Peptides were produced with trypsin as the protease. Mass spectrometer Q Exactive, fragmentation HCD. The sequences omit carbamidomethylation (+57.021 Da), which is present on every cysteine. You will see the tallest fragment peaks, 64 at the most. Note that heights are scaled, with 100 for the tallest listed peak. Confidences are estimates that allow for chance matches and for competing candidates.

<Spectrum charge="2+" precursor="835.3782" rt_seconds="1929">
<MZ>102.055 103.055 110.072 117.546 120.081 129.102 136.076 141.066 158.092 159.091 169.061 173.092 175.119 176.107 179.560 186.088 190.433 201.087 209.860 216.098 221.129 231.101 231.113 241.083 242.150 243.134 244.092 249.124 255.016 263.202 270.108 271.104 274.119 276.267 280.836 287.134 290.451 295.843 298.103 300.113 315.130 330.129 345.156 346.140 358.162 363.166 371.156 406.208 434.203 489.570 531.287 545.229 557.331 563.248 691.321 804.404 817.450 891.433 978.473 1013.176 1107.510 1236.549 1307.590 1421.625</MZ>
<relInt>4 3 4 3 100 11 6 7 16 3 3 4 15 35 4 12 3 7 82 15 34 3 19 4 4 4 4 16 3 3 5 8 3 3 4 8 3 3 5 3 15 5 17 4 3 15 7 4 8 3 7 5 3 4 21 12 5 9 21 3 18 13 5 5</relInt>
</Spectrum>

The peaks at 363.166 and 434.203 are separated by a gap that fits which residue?
Peak-to-peak difference 71.037; matches alanine (A), residue mass 71.037.

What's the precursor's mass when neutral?
1668.742 Da, i.e. (m/z − 1.00728) × 2.

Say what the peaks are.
[(120.081, "F immonium"), (221.129, "a2"), (691.321, "y5"), (978.473, "y8"), (231.113, "b2-H2O"), (1107.510, "y9"), (345.156, "b3-H2O"), (249.124, "b2"), (158.092, "internal-NA-CO"), (216.098, "internal-TN"), (363.166, "b3"), (315.130, "internal-NAE"), (1236.549, "y10"), (804.404, "y6"), (186.088, "internal-NA"), (891.433, "y7"), (287.134, "internal-TNA"), (434.203, "b4"), (201.087, "internal-AE"), (531.287, "y4"), (330.129, "internal-AEE"), (1421.625, "y12"), (1307.590, "y11"), (545.229, "b5-H2O"), (346.140, "b3-NH3"), (406.208, "a4"), (244.092, "internal-DQ"), (173.092, "internal-AE-CO"), (242.150, "y2-H2O"), (102.055, "E immonium"), (243.134, "y2-NH3"), (563.248, "b5"), (358.162, "y3-NH3")]

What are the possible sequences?
- FTNAEESSICRDQL | 99%

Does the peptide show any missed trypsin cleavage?
Missed after R11; count 1.